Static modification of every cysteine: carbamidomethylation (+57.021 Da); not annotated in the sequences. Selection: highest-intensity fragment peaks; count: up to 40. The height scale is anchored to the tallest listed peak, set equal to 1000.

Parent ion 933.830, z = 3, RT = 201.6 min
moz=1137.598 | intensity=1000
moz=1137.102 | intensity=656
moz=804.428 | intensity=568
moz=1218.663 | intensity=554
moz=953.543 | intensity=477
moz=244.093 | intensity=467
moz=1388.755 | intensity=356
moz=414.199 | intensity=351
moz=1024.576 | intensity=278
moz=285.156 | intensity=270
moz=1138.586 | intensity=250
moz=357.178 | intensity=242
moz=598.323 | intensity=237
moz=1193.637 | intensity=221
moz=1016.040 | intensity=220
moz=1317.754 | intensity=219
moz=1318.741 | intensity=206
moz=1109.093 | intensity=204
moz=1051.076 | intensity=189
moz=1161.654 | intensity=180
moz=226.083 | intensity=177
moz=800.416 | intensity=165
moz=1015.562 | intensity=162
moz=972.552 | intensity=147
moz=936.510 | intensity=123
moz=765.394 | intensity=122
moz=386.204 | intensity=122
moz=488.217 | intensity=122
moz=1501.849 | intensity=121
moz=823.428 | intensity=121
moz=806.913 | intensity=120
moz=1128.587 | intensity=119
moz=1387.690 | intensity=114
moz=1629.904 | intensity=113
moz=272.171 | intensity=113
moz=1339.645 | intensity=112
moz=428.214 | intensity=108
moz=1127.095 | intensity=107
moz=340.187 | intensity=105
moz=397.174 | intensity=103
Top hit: AVNELGDASAEIQLAVGHAPQLTELPR
How sure: very strong, 99%
Calculated monoisotopic mass: 2798.4563 Da; Explained intensity: 70%; Protein match: Hemicentin-2 (HMCN2, Q8NDA2); Organism: Homo sapiens; Measured neutral mass: 2798.468 Da; Order not shown by the fragments: A1-N3, G6-D7, S9-A10, E11-I12, A15-V16, P20-L25, P26-R27
Ion assignments: 226.083 int. NE-H2O, 244.093 int. NE, 272.171 y2, 285.156 b3, 340.187 int. ELP, 357.178 int. NEL, 386.204 a4, 397.174 b4-NH3, 414.199 b4, 598.323 y5-NH3, 936.510 y17++, 953.543 y8, 1015.562 y19++, 1024.576 y9, 1051.076 y20++, 1128.587 y22-NH3++, 1137.102 y22++, 1137.598 y22++ M+1, 1161.654 y10, 1193.637 y23++, 1218.663 y11, 1388.755 y13, 1501.849 y14, 1629.904 y15

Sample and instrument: Organism(s): Homo sapiens. Conditions of this sample: material: saphenous vein tissue; clinical group: varicose vein; extract: 4 M guanidine hydrochloride extract. The peptides come from proteins digested with trypsin. The spectra were recorded with HCD fragmentation.